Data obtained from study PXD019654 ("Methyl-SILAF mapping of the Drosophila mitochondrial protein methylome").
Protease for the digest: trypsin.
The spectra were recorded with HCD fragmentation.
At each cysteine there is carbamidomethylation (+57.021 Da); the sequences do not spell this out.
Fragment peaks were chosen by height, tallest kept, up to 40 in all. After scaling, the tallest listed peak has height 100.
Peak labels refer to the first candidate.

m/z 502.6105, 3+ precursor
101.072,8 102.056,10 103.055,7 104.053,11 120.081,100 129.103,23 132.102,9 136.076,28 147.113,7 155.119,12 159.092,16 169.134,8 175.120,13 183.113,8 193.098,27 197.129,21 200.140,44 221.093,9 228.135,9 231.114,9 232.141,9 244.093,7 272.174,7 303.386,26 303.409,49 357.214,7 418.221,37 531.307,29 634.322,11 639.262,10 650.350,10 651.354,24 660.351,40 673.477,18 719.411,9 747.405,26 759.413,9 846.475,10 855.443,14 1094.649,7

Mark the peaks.
175.12 y1 +R
232.14 y2 +G
418.22 y3 +W
531.31 y4 +I
660.35 y5 +E
759.41 y6 +V
221.09 b2 +GY
634.32 b6
747.41 b7 +I
846.48 b8 +V
193.10 a2
719.41 a7
357.21 IKD internal
102.06 immonium E
136.08 immonium Y
159.09 immonium W

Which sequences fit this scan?
1. GYGIKDIVEIWGR	99%

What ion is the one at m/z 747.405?
The peak at m/z 747.405 is assigned to b7, which represents the first 7 residues (GYGIKDI), charge 1+.

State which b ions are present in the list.
b2, b6, b7 and b8.